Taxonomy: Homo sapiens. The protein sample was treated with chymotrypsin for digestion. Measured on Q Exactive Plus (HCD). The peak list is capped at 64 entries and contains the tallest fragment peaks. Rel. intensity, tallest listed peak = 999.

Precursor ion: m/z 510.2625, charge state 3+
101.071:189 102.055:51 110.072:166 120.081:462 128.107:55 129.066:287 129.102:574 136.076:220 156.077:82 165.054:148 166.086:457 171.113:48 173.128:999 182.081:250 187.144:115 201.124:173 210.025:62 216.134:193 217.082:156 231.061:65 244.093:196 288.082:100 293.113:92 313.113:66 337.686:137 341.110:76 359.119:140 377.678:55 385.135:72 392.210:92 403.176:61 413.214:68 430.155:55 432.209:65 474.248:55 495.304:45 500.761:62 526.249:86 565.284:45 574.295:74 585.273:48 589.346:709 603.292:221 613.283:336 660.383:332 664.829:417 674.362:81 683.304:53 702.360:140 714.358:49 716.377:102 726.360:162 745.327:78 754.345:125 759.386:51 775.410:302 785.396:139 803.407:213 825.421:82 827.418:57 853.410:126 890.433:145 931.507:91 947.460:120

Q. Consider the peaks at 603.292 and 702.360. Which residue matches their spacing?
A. The spacing comes out at 99.068. That corresponds to valine (V), residue mass 99.068.

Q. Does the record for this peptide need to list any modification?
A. Negative.

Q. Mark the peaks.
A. 182.081: y1 +Y; 526.249: y4 +KSE; 613.283: y5 +S; 726.360: y6 +I; 827.418: y7 +T; 664.829: y11^2; 714.358: y12^2 +V; 201.124: b2 +TV; 603.292: b5 +MRD; 702.360: b6 +V; 803.407: b7 +T; 293.113: y2-H2O; 785.396: b7-H2O; 173.128: a2; 674.362: a6; 775.410: a7; 403.176: int. MRD; 432.209: int. SKSE; 102.055: E immonium; 136.076: Y immonium

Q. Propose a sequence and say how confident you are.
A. TVMRDVTISKSEY 99%

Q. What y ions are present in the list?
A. y1, y4, y5, y6, y7, y11 and y12.

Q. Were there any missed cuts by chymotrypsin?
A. Missed cleavages: none.

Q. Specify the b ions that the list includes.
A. b2, b5, b6 and b7.

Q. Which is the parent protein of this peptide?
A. Phytanoyl-CoA dioxygenase, peroxisomal (PHYH, O14832), residues 99 to 111.